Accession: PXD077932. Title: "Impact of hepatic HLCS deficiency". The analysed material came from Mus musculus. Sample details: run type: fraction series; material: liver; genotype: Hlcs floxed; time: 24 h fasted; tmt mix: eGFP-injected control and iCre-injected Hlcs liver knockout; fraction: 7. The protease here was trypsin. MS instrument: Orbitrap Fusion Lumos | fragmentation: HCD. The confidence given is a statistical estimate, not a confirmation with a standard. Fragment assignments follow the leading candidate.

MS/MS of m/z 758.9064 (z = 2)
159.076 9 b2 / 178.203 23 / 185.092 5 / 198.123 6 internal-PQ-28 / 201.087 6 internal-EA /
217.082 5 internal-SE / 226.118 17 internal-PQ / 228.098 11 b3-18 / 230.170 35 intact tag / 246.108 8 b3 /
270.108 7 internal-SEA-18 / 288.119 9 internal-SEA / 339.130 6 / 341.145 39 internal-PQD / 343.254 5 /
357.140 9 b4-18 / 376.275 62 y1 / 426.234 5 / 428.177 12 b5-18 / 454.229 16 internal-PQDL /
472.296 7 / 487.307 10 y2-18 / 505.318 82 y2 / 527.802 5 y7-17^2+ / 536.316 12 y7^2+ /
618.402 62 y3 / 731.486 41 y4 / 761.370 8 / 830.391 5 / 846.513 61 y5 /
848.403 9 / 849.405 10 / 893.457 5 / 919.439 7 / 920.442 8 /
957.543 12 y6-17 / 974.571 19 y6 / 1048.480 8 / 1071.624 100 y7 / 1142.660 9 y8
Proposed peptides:
#1 TGSEAPQDLLEK[+229.1629]	0.99
Mass error: -0.1 ppm
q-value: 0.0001
Protein match: Thimet oligopeptidase (Thop1, Q8C1A5)
Position in protein: 527-538
Taxon: Mus musculus
Order not fixed by the main ion series: T1-G2